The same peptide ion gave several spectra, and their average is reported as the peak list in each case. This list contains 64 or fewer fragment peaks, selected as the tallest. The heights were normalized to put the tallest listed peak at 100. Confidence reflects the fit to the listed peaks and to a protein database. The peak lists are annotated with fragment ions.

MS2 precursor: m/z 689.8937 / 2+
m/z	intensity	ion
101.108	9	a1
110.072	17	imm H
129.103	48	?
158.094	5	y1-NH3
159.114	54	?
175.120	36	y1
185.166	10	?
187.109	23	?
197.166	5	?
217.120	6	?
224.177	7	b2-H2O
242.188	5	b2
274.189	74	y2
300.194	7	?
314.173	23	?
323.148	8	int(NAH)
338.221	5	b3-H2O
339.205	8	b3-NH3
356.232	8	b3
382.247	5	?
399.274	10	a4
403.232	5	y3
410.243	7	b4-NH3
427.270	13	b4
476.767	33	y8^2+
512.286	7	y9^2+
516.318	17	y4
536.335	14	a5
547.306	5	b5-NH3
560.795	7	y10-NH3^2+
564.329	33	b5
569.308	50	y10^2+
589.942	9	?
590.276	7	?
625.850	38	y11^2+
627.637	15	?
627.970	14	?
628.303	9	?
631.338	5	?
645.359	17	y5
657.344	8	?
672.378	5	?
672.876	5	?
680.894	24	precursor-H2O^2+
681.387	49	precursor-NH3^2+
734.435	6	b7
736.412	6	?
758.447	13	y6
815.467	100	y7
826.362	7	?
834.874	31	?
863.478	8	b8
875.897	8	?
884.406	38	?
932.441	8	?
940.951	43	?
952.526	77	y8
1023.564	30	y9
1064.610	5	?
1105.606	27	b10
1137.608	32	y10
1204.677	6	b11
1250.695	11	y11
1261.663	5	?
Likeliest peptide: KLNAHGIELEVR [firm]
Mods: none
Chemical formula: C60H103N19O18
Monoisotopic mass: 1377.7728 Da
Intensity explained: 67%
Backbone bonds with an ion: 11 of 11
Residues whose order the peaks leave open: none

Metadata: Taxonomy: Escherichia coli. Method used for fragmentation: HCD.